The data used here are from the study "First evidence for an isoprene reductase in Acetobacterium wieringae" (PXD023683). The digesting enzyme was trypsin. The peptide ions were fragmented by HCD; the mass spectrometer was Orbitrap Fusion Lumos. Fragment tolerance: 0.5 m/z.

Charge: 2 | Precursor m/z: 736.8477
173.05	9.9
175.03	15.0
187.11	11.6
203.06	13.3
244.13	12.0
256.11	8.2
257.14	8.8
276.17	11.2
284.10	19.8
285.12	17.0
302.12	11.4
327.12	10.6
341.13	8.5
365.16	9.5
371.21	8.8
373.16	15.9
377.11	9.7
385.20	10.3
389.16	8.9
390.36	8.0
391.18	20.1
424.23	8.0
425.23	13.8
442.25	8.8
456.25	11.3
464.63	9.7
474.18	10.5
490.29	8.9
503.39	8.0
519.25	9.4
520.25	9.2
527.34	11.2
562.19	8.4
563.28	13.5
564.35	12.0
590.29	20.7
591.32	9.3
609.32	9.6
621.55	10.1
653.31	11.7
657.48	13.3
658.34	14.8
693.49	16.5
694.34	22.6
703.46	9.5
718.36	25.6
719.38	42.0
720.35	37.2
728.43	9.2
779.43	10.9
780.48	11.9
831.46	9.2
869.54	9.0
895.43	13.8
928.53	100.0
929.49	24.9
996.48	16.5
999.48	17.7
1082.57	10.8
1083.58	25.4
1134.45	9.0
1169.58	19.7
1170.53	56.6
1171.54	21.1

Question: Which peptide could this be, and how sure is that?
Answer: DGETAAPGALAQDEK
Probability correct: 98%
Competing matches: nothing close

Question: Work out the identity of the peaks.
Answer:
- 173.05: b2
- 276.17: y2
- 284.10: b3-18
- 302.12: b3
- 373.16: y3-18
- 385.20: b4-18
- 391.18: y3
- 474.18: b5
- 519.25: y4
- 590.29: y5
- 591.32: y5 M+1
- 703.46: y6
- 831.46: y8
- 928.53: y9
- 929.49: y9 M+1
- 999.48: y10
- 1082.57: b12
- 1169.58: a13

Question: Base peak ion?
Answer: The ion y9 accounts for m/z 928.53: the last 9 residues (PGALAQDEK), charge 1+.

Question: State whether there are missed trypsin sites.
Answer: No, none.

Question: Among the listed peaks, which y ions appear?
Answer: y2, y3, y4, y5, y6, y8, y9 and y10.

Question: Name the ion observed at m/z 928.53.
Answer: The peak at m/z 928.53 belongs to y9, i.e. the last 9 residues (PGALAQDEK), charge 1+.